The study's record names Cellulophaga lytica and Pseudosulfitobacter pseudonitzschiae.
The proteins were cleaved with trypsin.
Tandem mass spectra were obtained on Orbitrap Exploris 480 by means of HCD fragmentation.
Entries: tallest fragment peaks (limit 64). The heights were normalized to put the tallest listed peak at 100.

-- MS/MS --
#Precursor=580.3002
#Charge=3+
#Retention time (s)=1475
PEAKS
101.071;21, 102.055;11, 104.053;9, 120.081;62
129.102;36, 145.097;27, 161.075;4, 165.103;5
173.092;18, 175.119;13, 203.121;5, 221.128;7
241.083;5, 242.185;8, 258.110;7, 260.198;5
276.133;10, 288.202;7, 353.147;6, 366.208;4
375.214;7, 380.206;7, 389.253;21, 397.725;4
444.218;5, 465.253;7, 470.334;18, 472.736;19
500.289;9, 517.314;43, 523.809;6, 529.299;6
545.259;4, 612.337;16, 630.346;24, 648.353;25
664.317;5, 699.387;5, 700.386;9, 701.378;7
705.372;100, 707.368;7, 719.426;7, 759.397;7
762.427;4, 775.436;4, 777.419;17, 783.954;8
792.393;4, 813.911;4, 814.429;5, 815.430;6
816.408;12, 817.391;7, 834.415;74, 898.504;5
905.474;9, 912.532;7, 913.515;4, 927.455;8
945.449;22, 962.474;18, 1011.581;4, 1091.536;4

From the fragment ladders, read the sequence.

The neutral mass calculated from the precursor m/z 580.3002 and charge 3+ is 1737.879 Da.

Start at 19.018 (water plus a proton) and follow the y series from the C-terminus:
y1 175.119: +156.101 = R
y2 288.202: +113.083 = L/I
y3 389.253: +101.051 = T
y4 517.314: +128.061 = Q
y5 648.353: +131.039 = M
y6 705.372: +57.019 = G
y7 834.415: +129.043 = E
y8 962.474: +128.059 = Q
Step from the final y ion to the whole peptide (MH+): 776.41 = a gap of unknown composition

b-ion ladder, read starting at the N-terminus, from a single proton (1.007):
b2 242.185: +241.178 = a mass that would fit K + L/I
b ion 529.299: +287.114 = a mass that would fit T + W
b ion 630.346: +101.047 = T
b ion 777.419: +147.073 = F
b ion 905.474: +128.055 = Q
b ion 1091.536: +186.062 = a mass that would fit W, or A + D, or E + G

That gives <241.178><287.114>TFQEGMQTLR; these steps do not settle the rest. Mass does not tell L from I, so L stands for either.

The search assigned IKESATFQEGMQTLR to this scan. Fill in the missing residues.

241.178 Da is IK, whose residues add up to 241.179.
287.114 Da is ESA, whose residues add up to 287.112.
Peptide mass: 1737.872 Da (calculated).

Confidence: confident, 98%
Interpreted peaks:
y1 +R: 175.119
y2 +L: 288.202
y3 +T: 389.253
y4 +Q: 517.314
y5 +M: 648.353
y6 +G: 705.372
y7 +E: 834.415
y8 +Q: 962.474
b2 +IK: 242.185
b5 +ESA: 529.299
b6 +T: 630.346
b7 +F: 777.419
b8 +Q: 905.474
b10 +EG: 1091.536
y4-NH3: 500.289
y7-H2O: 816.408
y7-NH3: 817.391
y8-NH3: 945.449
y8-H2O^2: 472.736
b6-H2O: 612.337
b7-H2O: 759.397
b7-H2O^2: 380.206
internal-AT-CO: 145.097
internal-AT: 173.092
internal-QE: 258.110
internal-FQ: 276.133
Q immonium: 101.071
E immonium: 102.055
M immonium: 104.053
F immonium: 120.081